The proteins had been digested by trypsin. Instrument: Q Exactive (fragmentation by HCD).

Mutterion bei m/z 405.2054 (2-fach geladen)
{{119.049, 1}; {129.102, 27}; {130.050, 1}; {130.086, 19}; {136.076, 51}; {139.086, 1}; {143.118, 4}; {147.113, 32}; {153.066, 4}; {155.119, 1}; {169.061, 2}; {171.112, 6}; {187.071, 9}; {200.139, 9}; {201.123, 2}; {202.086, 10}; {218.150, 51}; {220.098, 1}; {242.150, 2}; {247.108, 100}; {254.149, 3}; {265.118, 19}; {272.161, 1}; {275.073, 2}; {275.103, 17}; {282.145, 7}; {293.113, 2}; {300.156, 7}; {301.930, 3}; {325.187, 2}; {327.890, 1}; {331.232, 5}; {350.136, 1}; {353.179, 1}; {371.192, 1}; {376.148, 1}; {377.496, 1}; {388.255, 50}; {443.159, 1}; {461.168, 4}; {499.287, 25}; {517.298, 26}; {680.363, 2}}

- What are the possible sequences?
  EYEGLAK, near certain

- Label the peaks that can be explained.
  136.076 immonium Y
218.150 y2
388.255 y4
147.113 y1
129.102 y1-18
517.298 y5
499.287 y5-18
265.118 a2
130.086 y1-17
275.103 b2-18
187.071 int(EG)
200.139 y2-18
300.156 int(EGL)
282.145 int(EGL-18)
171.112 int(GL)
331.232 y3
461.168 b4-18
143.118 int(GL-28)
201.123 y2-17
680.363 y6
242.150 int(GLA)
169.061 int(EG-18)
293.113 b2
371.192 int(EGLA)
350.136 int(YEG)

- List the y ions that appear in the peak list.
  y1, y2, y3, y4, y5 and y6.

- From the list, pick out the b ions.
  b2.

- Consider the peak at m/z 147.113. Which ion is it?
  m/z 147.113: y1, the last residue (K), charge 1+.